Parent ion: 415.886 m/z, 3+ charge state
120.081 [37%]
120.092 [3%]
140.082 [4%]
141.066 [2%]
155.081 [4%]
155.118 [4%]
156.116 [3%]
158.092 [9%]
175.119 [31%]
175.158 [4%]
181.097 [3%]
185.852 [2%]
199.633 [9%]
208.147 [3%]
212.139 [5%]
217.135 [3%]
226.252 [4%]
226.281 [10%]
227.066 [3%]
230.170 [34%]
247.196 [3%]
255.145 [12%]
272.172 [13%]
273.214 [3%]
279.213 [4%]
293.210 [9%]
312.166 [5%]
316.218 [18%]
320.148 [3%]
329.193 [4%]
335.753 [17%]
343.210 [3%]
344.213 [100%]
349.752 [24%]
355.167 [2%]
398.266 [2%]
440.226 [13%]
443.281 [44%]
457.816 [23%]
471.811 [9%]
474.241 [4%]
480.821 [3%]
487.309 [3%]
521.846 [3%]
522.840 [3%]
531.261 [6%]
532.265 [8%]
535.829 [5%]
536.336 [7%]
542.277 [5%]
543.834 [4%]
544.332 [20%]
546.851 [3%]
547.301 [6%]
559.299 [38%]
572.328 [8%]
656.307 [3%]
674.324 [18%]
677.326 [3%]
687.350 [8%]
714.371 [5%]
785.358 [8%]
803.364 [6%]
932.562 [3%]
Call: [+229.1629]-NVEDFT[-18.0106]GPR (confidence 90%)
PTMs: a TMT 6/10/11-plex tag on the N-terminus and dehydration on T6 | Chemical formula: C52[13C]4H85N14[15N]O17 | Monoisotopic mass: 1244.6352 Da | Bond coverage: 7 of 8 | Protein: Signal peptidase complex subunit 3 (SPCS3, P61009) | Observed mass: 1244.636 Da
Matched peaks: {"b1": 344.213, "b2": 443.281, "y5": 559.299, "immonium F": 120.081, "tag ion": 230.170, "y1": 175.119, "a3": 544.332, "y6": 674.324, "a1": 316.218, "y2": 272.172, "y2-NH3": 255.145, "y1-NH3": 158.092, "y7-H2O": 785.358, "b4": 687.350, "b3": 572.328, "y7": 803.364, "y3-NH3": 312.166, "y3": 329.193, "GP internal": 155.081, "y6-H2O": 656.307, "T[-18.0106]G internal": 141.066}

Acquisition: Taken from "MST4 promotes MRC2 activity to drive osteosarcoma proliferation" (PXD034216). Sampled organism(s): Homo sapiens. The sample: strain: SaOS-2; material: osteosarcoma cells; tmt mix: MST4 overexpression and empty vector control, three replicates each. The digesting enzyme was trypsin. The peptide ions were fragmented by HCD; the mass spectrometer was Orbitrap Fusion.